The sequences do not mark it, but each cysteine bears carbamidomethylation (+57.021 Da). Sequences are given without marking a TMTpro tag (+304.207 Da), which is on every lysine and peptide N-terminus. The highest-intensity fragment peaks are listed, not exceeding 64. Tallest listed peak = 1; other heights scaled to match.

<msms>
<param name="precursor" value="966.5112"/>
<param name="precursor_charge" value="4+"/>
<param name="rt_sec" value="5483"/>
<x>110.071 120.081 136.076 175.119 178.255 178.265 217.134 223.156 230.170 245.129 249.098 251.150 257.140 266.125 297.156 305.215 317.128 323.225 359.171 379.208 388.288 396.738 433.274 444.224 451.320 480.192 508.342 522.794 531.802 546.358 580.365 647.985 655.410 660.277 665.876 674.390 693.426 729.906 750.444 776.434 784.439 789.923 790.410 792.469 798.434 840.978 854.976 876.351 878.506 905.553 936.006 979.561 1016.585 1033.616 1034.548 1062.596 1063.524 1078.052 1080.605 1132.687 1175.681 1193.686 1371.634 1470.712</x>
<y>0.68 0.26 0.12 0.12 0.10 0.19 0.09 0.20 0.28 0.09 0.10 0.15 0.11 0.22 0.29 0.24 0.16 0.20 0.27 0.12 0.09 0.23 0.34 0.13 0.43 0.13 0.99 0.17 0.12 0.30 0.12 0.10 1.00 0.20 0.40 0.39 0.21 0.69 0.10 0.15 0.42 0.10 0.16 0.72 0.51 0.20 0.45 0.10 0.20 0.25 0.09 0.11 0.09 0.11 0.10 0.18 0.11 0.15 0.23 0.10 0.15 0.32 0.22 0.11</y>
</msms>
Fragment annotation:
110.071: H immonium
120.081: F immonium
217.134: internal-PF-CO
223.156: internal-IH-CO
245.129: internal-PF
251.150: internal-IH
266.125: internal-HQ
305.215: tag ion
359.171: internal-PFN
379.208: internal-IHQ
396.738: y4(2+)
433.274: b1
451.320: y1
508.342: y2
546.358: b2
655.410: y3
660.277: internal-PFNWD
665.876: b9(2+)
693.426: b3
729.906: b10(2+)
750.444: b4
789.923: b11-NH3(2+)
792.469: y4
798.434: b11(2+)
854.976: b12(2+)
878.506: b5
905.553: y5
979.561: b6
1016.585: y6-NH3
1033.616: y6
1062.596: b7-H2O
1078.052: y15(2+)
1080.605: b7
1132.687: y7
1175.681: b8-H2O
1193.686: b8
What it could be:
  QIFGQTTIHQHIPFNWDSEFVQLHFGK (0.99)
Elemental formula: C169[13C]14H266N42[15N]4O46
Theoretical neutral mass: 3862.0240 Da
Precursor error: -2.2 ppm
Explained intensity: 70%
Cleavages seen: 19 of 26
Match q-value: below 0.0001
From protein: Electrogenic aspartate/glutamate antiporter SLC25A13, mitochondrial (Slc25a13, Q9QXX4)
Precursor neutral mass: 3862.016 Da

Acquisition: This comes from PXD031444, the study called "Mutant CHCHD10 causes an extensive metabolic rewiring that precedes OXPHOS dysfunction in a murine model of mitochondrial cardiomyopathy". The sample originates from Mus musculus. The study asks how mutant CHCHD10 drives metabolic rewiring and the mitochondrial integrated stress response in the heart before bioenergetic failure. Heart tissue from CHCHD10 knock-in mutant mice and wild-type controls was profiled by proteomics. The sample: material: heart. Digest: trypsin. The instrument in this experiment was Orbitrap Fusion Lumos; ions were fragmented by HCD.